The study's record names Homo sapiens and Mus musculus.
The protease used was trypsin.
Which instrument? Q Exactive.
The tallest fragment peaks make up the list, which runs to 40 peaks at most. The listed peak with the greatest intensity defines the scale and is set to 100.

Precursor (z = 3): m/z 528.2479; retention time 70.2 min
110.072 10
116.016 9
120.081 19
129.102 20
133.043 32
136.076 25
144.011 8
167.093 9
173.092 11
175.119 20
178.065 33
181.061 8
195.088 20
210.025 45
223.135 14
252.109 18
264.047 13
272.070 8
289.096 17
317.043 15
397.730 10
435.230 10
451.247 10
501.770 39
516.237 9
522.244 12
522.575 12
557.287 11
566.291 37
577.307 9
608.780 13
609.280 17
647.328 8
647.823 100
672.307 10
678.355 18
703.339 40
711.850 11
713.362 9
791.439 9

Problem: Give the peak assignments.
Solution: a1 = 133.043, imm. Y = 136.076, y1 = 175.119, y3^2 = 223.135, b2-NH3 = 272.070, b2 = 289.096, y7^2 = 451.247, y8^2 = 501.770, prec-H2O^3 = 522.244, prec-NH3^3 = 522.575, y9-H2O^2 = 557.287, y9^2 = 566.291, y10^2 = 647.823, y5-NH3 = 672.307, y11-NH3^2 = 703.339, y11^2 = 711.850

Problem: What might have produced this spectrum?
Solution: C(cam)QYETLVEN(deam)NRR (0.90); or C(cam)QYETLVENN(deam)RR (0.10)
The site of the modification is ambiguous.